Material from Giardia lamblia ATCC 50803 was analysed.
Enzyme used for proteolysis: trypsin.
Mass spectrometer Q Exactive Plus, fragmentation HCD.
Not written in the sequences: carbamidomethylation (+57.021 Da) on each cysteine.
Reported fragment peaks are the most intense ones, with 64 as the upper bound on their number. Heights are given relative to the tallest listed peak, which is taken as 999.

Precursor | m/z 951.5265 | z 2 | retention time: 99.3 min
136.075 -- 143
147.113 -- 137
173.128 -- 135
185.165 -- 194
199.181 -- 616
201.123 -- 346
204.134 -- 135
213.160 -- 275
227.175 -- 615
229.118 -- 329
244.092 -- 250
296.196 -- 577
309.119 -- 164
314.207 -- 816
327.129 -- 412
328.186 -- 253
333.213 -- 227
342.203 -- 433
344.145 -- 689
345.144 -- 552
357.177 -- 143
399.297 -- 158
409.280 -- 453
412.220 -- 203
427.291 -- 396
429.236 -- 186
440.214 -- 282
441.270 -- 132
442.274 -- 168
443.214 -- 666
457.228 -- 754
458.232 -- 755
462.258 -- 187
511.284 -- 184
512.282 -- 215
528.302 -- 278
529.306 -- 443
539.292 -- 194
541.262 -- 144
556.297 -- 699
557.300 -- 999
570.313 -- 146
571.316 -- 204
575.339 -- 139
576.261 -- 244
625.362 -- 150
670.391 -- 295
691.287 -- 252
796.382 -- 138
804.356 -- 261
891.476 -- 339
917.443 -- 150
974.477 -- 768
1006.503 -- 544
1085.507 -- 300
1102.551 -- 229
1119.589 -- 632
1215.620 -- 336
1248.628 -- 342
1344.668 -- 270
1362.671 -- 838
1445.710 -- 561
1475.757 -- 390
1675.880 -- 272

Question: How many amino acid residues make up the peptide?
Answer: Peptide length = 17 residues.

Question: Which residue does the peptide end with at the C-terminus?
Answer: Lysine, symbol K.

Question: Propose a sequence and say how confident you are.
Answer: IISLLNELDSTQLESVK
Chance of being right: 99%

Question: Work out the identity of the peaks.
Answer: y1 at 147.113 | y3 at 333.213 | y4 at 462.258 | y5 at 575.339 | y8 at 891.476 | y9 at 1006.503 | y10 at 1119.589 | y11 at 1248.628 | y12 at 1362.671 | y13 at 1475.757 | y15 at 1675.880 | b2 at 227.175 | b3 at 314.207 | b4 at 427.291 | y12-H2O at 1344.668 | b3-H2O at 296.196 | b4-H2O at 409.280 | a2 at 199.181 | a4 at 399.297 | internal-LNE at 357.177 | internal-LESV at 429.236

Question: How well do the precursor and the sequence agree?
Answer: The deviation from the calculated m/z of 951.5251 is +1.4 ppm.

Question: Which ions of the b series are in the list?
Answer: b2, b3 and b4.